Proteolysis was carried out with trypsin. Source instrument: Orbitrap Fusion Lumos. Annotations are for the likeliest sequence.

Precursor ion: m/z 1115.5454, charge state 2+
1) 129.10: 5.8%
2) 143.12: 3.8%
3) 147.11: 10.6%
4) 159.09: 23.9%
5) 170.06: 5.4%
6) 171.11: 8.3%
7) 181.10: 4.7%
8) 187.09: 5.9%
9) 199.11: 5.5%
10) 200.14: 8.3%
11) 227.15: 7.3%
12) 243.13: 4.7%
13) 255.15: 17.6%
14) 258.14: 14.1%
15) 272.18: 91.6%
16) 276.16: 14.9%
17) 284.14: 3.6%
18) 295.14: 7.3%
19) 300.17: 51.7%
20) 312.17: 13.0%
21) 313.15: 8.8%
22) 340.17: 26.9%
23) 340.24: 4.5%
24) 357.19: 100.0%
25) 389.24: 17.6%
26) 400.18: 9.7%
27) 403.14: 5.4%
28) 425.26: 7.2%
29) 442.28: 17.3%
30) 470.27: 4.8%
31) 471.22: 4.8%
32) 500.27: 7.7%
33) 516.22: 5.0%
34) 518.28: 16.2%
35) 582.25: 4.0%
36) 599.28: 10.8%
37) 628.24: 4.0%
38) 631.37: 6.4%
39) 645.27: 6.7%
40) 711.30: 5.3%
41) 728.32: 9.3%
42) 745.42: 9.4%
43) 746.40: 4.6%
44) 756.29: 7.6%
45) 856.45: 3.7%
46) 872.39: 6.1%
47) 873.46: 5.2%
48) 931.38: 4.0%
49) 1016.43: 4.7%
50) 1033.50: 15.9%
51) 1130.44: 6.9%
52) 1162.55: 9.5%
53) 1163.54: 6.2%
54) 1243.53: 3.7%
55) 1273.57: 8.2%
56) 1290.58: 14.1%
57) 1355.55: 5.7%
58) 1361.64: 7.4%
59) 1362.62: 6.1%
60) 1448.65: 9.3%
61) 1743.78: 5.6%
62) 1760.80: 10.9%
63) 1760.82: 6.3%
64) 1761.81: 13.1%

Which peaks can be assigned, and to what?
y(1)-H2O 129.10 | internal-IG-CO 143.12 | y(1) 147.11 | immonium W 159.09 | internal-IG 171.11 | internal-PT-H2O 181.10 | internal-PT 199.11 | internal-LE 243.13 | y(2)-H2O 258.14 | a(2) 272.18 | y(2) 276.16 | b(2) 300.17 | b(3) 357.19 | y(3) 389.24 | internal-PTNS 400.18 | internal-C[Carbamidomethyl]QN 403.14 | a(4) 442.28 | b(4) 470.27 | internal-PTNSA 471.22 | y(4)-H2O 500.27 | internal-C[Carbamidomethyl]QNL 516.22 | y(4) 518.28 | internal-PTNSAQ 599.28 | y(5) 631.37 | y(6) 745.42 | y(7)-NH3 856.45 | y(15)-NH3++ 872.39 | y(7) 873.46 | y(8) 1033.50 | y(9) 1162.55 | y(10)-NH3 1273.57 | y(10) 1290.58 | y(11) 1361.64 | y(12) 1448.65 | y(15)-NH3 1743.78 | y(15) 1760.82 | y(15) isotope 1761.81

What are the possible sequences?
WIGLPTNSAQEC[Carbamidomethyl]QNLEIEK
Est. probability: 0.99
Alternatives: n/a

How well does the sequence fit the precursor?
The calculated m/z comes out at 1115.5441, for an error of +1.2 ppm.